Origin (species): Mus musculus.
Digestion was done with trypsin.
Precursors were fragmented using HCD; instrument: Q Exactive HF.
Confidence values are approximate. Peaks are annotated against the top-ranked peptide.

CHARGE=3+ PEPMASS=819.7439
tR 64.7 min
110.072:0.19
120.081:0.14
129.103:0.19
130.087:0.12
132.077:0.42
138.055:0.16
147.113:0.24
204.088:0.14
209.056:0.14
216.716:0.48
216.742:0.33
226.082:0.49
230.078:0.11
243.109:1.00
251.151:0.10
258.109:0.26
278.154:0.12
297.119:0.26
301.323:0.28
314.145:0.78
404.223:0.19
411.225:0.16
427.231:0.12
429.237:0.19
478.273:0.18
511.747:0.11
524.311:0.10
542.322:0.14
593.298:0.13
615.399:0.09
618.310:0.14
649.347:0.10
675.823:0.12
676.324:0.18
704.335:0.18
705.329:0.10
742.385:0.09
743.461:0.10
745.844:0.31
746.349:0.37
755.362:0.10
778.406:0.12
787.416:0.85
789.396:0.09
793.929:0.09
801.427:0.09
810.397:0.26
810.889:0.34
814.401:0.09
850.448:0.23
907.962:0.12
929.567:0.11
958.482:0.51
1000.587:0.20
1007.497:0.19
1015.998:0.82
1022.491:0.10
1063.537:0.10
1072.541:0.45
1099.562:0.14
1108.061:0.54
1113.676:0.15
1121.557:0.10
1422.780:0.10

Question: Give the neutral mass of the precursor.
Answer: 2456.210 Da, found by subtracting 1.00728 from the m/z and multiplying the difference by 3.

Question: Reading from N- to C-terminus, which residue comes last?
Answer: Lysine (K).

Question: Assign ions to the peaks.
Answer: y1 147.113, y5 615.399, y9 1000.587, y10 1113.676, y13 1422.780, y15++ 850.448, y16++ 907.962, y17++ 958.482, y18++ 1015.998, y19++ 1072.541, y20++ 1108.061, b2 243.109, b3 314.145, b4 427.231, y1-H2O 129.103, y1-NH3 130.087, y19-H2O++ 1063.537, b2-NH3 226.082, b3-NH3 297.119, internal DN 230.078, imm. H 110.072

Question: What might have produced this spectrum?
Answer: NQALN(+0.98)TDNYGHDLASVQALQRK
Est. probability: 99%

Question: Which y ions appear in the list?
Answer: y1, y5, y9, y10, y13, y15, y16, y17, y18, y19 and y20.

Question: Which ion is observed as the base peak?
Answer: Identity of m/z 243.109: b2 - the first 2 residues (NQ), charge 1+.

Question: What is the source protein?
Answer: Spectrin alpha chain, non-erythrocytic 1 (Sptan1, P16546), residues 1253 to 1274.